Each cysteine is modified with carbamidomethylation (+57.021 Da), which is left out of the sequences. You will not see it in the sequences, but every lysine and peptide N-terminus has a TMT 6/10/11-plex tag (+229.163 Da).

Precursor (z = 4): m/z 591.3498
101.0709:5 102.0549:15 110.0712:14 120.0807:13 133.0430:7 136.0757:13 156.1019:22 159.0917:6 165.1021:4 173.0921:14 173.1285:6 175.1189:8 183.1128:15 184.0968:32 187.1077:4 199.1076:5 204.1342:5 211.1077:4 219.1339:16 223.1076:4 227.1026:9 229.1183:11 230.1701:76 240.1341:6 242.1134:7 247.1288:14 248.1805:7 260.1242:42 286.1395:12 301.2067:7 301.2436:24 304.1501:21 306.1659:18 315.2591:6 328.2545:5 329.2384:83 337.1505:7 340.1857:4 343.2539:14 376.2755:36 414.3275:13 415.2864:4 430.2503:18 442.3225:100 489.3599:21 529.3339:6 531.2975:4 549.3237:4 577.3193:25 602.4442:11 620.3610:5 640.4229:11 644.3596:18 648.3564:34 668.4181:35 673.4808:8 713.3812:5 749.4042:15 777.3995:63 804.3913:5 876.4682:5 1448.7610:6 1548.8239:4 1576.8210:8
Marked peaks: 230.17 = tag ion, 376.28 = y1, 489.36 = y2, 644.36 = b3, 102.05 = imm E, 343.25 = b1, 602.44 = y3, 1576.82 = b9, 673.48 = y4, 133.04 = imm C(cam), 1448.76 = b8, 315.26 = a1, 529.33 = b2, 159.09 = imm W, 804.39 = b4, 101.07 = imm Q, 1548.82 = a9
Assignment: LWDCETGKQLALLK
P(correct): 90%
Also possible: none
Modified residues: only the fixed ones
Calculated mass: 2361.3699 Da
Error: +0.1 ppm
Bond coverage: 10 of 13
Order taken from the database: E5-K8

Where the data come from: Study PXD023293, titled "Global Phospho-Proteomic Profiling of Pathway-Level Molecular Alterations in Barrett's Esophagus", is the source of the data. Sampled organism(s): Homo sapiens. Pilot study mapping proteome and phosphoproteome changes in Barrett's esophagus lesions versus paired adjacent normal squamous tissue and biopsies from non-Barrett's patients. Two cohorts of ten biopsies each (discovery, deeply fractionated; validation, shallow) were TMT-multiplexed, with phosphopeptide enrichment. Sample details: material: esophageal biopsy; multiplexed: Barrett's esophagus, paired adjacent normal and non-Barrett's control biopsies. The digestion used trypsin. The measurements were made on Q Exactive HF-X. Fragment m/z values are singly charged equivalents where a charge could be assigned, and as recorded otherwise.